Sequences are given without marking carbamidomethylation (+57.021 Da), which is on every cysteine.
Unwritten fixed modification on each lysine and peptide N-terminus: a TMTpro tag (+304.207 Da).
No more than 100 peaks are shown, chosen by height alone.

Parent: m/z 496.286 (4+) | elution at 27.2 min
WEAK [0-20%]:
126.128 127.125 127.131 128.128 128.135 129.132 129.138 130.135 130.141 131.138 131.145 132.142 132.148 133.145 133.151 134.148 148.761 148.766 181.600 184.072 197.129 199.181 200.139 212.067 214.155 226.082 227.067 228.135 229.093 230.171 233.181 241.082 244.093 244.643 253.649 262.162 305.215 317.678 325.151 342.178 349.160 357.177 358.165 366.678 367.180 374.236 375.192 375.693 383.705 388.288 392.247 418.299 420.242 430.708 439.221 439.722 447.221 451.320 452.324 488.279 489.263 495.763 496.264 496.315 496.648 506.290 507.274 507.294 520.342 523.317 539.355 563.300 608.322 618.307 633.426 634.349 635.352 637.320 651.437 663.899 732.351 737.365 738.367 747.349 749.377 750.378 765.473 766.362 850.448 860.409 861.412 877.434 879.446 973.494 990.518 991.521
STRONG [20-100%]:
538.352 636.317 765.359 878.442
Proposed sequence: SNQDQILNNLSK
Confidence: 0.99
Also possible: n/a
Mods: only the fixed ones | Formula: C72[13C]14H146N20[15N]4O28 | Calculated mass: 1981.1089 Da | Intensity explained: 44% | Source protein: Procollagen C-endopeptidase enhancer 1 (Pcolce, Q61398) | Residues: 446-457 | Taxon: Mus musculus | Measured neutral mass: 1981.115 Da
Peak annotations:
| m/z | ion |
|---|---|
| 126.128 | tag reporter |
| 127.125 | tag reporter |
| 127.131 | tag reporter |
| 128.128 | tag reporter |
| 128.135 | tag reporter |
| 129.132 | tag reporter |
| 129.138 | tag reporter |
| 130.135 | tag reporter |
| 130.141 | tag reporter |
| 131.138 | tag reporter |
| 131.145 | tag reporter |
| 132.142 | tag reporter |
| 132.148 | tag reporter |
| 133.145 | tag reporter |
| 133.151 | tag reporter |
| 134.148 | tag reporter |
| 305.215 | cleaved tag |
| 342.178 | int. LNN |
| 357.177 | int. DQI |
| 374.236 | y4-H2O++ |
| 392.247 | b1 |
| 451.320 | y1 |
| 452.324 | y1 isotope |
| 488.279 | b2-H2O |
| 489.263 | b2-NH3 |
| 506.290 | b2 |
| 507.294 | b2 isotope |
| 520.342 | y2-H2O |
| 538.352 | y2 |
| 539.355 | y2 isotope |
| 633.426 | y3-H2O |
| 634.349 | b3 |
| 635.352 | b3 isotope |
| 651.437 | y3 |
| 732.351 | b4-NH3 |
| 749.377 | b4 |
| 750.378 | b4 isotope |
| 765.473 | y4 |
| 860.409 | b5-NH3 |
| 861.412 | b5-NH3 isotope |
| 877.434 | b5 |
| 973.494 | b6-NH3 |
| 990.518 | b6 |
| 991.521 | b6 isotope |

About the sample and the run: Taxonomy: Mus musculus. Sample details: multiplex: pooled TMTpro-16plex channels of mixed experimental conditions. The digestion used trypsin. MS instrument: Orbitrap Eclipse | fragmentation: HCD.